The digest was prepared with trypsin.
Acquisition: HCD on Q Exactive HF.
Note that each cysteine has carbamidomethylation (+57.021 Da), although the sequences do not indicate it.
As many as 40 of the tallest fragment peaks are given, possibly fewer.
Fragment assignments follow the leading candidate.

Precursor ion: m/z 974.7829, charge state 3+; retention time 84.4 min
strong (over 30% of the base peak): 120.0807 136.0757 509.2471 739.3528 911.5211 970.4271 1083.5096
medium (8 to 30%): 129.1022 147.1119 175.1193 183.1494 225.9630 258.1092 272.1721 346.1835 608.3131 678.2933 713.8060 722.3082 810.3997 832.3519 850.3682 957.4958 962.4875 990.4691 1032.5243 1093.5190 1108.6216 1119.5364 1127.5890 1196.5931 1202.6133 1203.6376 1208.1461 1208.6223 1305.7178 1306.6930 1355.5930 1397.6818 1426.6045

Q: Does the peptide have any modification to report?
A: No, there is none to report.

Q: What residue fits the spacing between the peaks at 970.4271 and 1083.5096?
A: A residue mass of 113.0841, that of leucine or isoleucine (L/I), matches the observed gap of 113.0825.

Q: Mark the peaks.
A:
175.1193: y1
346.1835: y3
509.2471: y4
608.3131: y5
739.3528: y6
810.3997: y7
970.4271: y8
1083.5096: y9
1196.5931: y10
1397.6818: y12
258.1092: b3
722.3082: b7
850.3682: b8
1426.6045: b13
832.3519: b8-18
120.0807: imm F
136.0757: imm Y

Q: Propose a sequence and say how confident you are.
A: GEAFDTTQPMNYAVSNIICAMVYGNR (confidence 0.99)

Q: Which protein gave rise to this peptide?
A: Putative cytochrome P450 2K4-like (SMAX5B_000077, A0A2U9CUV9), residues 154 to 179 (other genes whose proteins hold it: 2).

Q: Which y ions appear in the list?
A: y1, y3, y4, y5, y6, y7, y8, y9, y10 and y12.

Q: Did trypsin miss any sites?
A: No missed sites.

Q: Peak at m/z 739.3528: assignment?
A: At m/z 739.3528 the ion is y6, which denotes the last 6 residues (MVYGNR), charge 1+.